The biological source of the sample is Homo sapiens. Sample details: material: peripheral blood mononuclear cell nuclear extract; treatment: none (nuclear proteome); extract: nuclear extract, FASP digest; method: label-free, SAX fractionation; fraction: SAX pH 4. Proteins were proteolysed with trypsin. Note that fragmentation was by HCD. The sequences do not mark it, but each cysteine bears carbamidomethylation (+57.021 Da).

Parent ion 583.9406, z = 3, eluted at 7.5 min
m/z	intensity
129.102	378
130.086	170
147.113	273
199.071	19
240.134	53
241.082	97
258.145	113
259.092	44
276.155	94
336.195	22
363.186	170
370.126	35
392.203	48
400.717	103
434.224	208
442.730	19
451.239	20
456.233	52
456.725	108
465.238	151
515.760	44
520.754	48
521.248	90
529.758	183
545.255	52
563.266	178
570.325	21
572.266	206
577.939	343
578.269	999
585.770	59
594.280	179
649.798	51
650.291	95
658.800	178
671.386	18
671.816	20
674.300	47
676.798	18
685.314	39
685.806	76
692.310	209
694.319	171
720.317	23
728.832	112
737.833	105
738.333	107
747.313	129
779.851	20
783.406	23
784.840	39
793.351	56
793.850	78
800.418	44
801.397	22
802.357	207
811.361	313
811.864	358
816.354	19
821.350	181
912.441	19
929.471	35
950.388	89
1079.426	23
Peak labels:
- y_1, 147.11
- y_2, 276.16
- y_3, 363.19
- y_4, 434.22
- y_5, 563.27
- y_6, 692.31
- y_7, 821.35
- y_8, 950.39
- y_9, 1079.43
- y_12++, 747.31
- y_13++, 811.36
- b_2++, 129.10
- b_5, 671.39
- b_5++, 336.20
- b_6, 800.42
- b_6++, 400.72
- b_7, 929.47
- b_7++, 465.24
- b_8++, 529.76
- b_9++, 594.28
- b_10++, 658.80
- b_11++, 694.32
- b_12++, 737.83
- b_13++, 802.36
- y_1-NH3, 130.09
- y_2-H2O, 258.15
- y_5-H2O, 545.26
- y_6-H2O, 674.30
- b_6-NH3, 783.41
- b_6-NH3++, 392.20
- b_7-NH3, 912.44
- b_7-H2O++, 456.23
- b_7-NH3++, 456.73
- b_8-H2O++, 520.75
- b_8-NH3++, 521.25
- b_9-NH3++, 585.77
- b_10-H2O++, 649.80
- b_10-NH3++, 650.29
- b_11-H2O++, 685.31
- b_11-NH3++, 685.81
- b_12-H2O++, 728.83
- b_13-H2O++, 793.35
- b_13-NH3++, 793.85
- precursor-H2O+++, 577.94
- precursor-NH3+++, 578.27
- int. EE-H2O, 241.08
- int. EE, 259.09
- b_12++ isotope, 738.33
- y_13++ isotope, 811.86
Proposed sequence: KKREEEEEEEASEK
Confidence in the match: 90%
Also possible: -
Elemental formula: C70H116N20O32 | Theoretical neutral mass: 1748.8065 Da | Error: -3.7 ppm | Explained intensity: 92% | Source protein: Pre-mRNA-splicing factor ATP-dependent RNA helicase DHX16 (DHX16, O60231) | Protein positions: 130-143 | Taxon: Homo sapiens | Precursor neutral mass: 1748.800 Da | Stretches of unproven order: R3-E5